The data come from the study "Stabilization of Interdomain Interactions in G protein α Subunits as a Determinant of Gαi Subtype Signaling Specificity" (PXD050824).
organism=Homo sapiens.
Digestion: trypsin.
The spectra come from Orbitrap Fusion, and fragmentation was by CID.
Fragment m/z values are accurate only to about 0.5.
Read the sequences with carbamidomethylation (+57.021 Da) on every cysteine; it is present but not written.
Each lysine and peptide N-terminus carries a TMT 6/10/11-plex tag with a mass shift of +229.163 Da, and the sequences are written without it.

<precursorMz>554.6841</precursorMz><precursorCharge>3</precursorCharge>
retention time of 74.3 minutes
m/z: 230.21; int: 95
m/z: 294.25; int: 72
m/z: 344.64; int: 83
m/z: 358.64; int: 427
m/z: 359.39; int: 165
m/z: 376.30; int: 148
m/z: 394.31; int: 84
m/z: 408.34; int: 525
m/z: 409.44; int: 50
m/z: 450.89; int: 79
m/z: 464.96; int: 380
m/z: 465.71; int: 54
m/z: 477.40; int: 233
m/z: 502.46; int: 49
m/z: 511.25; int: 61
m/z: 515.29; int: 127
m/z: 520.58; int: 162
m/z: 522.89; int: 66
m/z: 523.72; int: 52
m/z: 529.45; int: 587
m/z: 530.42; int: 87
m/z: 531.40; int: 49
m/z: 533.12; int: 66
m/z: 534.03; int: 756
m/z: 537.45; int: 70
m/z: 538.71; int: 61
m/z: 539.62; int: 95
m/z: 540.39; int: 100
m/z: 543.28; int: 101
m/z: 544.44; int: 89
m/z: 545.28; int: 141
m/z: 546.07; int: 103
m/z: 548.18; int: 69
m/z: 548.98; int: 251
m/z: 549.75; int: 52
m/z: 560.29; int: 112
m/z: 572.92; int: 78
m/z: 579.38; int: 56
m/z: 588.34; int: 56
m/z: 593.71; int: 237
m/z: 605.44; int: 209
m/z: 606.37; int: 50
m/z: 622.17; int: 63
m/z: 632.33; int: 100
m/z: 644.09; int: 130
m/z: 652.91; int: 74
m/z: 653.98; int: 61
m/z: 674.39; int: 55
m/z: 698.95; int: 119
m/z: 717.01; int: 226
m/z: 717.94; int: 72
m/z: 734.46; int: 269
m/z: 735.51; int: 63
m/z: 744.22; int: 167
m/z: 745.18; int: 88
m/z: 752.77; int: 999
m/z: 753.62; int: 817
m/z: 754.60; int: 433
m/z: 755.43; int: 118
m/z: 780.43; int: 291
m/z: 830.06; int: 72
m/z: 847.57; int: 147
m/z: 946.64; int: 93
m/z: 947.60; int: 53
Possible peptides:
1. KEVIEQTK - high, 99%
Modified residues: only the fixed ones; Elemental formula: C66[13C]12H135N14[15N]3O21; Monoisotopic mass: 1661.0332 Da; Explained intensity: 32%; Cleavages seen: 6 of 7; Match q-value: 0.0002; Neutral mass: 1661.030 Da; Order not shown by the fragments: K1-E2
Peaks accounted for: 376.30 y1; 477.40 y2; 605.44 y3; 734.46 y4; 847.57 y5; 946.64 y6; 408.34 b3++; 464.96 b4++; 529.45 b5++; 593.71 b6++; 644.09 b7++; 520.58 b5-H2O++; 548.98 precursor-H2O+++; 606.37 y3 isotope; 735.51 y4 isotope; 947.60 y6 isotope